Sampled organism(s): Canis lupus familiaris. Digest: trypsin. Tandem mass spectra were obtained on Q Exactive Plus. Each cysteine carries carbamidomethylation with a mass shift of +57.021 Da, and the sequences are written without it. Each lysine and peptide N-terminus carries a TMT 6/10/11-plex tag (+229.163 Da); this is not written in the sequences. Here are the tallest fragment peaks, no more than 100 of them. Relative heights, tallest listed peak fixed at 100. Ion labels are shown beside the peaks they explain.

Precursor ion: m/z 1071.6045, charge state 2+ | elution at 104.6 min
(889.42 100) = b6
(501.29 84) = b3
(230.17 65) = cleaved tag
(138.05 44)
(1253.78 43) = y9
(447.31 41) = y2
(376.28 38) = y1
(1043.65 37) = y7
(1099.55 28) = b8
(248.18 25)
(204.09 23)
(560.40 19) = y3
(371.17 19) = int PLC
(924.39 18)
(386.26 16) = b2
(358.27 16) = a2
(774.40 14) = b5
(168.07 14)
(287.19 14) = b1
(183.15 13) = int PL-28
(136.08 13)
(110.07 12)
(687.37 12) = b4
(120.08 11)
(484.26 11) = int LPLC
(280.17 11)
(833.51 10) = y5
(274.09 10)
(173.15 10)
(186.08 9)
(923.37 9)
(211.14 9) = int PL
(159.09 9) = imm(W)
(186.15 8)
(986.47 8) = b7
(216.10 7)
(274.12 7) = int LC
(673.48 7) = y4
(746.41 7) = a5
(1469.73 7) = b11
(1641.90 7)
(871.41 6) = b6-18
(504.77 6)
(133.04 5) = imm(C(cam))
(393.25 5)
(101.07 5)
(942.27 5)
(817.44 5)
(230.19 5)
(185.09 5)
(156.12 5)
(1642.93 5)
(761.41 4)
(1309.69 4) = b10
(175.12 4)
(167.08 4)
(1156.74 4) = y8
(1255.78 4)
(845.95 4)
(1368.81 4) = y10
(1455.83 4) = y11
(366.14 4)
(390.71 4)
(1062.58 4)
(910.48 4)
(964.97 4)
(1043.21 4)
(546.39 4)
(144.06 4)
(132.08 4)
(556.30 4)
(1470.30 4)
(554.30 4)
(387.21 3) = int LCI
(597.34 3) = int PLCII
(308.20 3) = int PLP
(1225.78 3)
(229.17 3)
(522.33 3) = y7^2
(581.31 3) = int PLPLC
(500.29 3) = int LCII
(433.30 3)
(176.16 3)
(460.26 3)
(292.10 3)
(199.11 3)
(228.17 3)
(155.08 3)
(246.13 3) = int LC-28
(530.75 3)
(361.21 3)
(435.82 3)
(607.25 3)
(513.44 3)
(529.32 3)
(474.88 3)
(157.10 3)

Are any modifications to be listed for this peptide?
Nope.

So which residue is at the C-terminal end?
K, that is, lysine.

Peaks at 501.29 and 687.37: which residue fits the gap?
Difference 186.08, in line with tryptophan (W) (residue mass 186.08).

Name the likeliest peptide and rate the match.
GVDWSDPLPLCIIAK - 99%

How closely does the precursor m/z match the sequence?
We calculate m/z 1071.6053, so the error is -0.7 ppm.